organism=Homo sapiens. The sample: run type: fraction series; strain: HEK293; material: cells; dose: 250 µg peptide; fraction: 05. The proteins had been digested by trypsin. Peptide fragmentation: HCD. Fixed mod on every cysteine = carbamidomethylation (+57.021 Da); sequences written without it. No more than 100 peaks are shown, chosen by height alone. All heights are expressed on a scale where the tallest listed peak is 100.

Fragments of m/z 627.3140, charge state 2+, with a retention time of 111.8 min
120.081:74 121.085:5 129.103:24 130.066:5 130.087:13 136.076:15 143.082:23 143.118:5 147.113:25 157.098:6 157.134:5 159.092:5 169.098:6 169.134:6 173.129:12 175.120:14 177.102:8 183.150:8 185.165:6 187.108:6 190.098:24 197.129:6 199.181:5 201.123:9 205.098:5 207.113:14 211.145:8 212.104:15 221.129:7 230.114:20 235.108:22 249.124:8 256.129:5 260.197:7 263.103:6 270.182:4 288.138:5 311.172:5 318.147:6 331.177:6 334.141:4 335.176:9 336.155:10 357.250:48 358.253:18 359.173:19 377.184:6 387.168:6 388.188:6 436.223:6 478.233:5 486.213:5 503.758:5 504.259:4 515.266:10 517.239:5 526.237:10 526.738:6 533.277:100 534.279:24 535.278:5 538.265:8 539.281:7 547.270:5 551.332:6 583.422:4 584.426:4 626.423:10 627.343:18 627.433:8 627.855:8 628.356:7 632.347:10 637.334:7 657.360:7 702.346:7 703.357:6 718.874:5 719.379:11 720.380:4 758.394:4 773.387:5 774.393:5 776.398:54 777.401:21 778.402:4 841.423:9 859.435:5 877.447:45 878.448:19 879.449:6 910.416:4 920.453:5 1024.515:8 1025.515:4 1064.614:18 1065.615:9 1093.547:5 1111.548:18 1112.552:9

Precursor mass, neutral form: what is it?
First m/z − 1.00728, then × 2: 1252.613 Da.

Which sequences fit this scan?
- (carb)-VSFTGSVPTGMK, probability 0.99

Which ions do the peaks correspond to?
147.113 y1; 335.176 y3; 436.223 y4; 533.277 y5; 632.347 y6; 719.379 y7; 776.398 y8; 877.447 y9; 1024.515 y10; 1111.548 y11; 143.082 b1; 230.114 b2; 377.184 b3; 478.233 b4; 129.103 y1-H2O; 130.087 y1-NH3; 318.147 y3-NH3; 515.266 y5-H2O; 702.346 y7-NH3; 758.394 y8-H2O; 859.435 y9-H2O; 503.758 y10-H2O(2+); 1093.547 y11-H2O; 547.270 y11-H2O(2+); 212.104 b2-H2O; 359.173 b3-H2O; 517.239 b5-H2O; 169.098 internal SV-H2O; 169.134 internal VP-CO; 187.108 internal SV; 197.129 internal VP; 207.113 internal SF-CO; 221.129 internal FT-CO; 235.108 internal SF; 249.124 internal FT; 256.129 internal PTG; 336.155 internal SFT; 387.168 internal PTGM; 120.081 F immonium; 121.085 F immonium isotope; 504.259 y10-H2O(2+) isotope; 534.279 y5 isotope; 720.380 y7 isotope; 777.401 y8 isotope; 778.402 y8 2nd isotope; 878.448 y9 isotope; 879.449 y9 2nd isotope; 1025.515 y10 isotope; 1112.552 y11 isotope

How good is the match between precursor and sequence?
Taking 627.3134 as the calculated m/z, the error equals +1.0 ppm.

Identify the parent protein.
4-trimethylaminobutyraldehyde dehydrogenase (ALDH9A1, P49189), residues 228 to 239.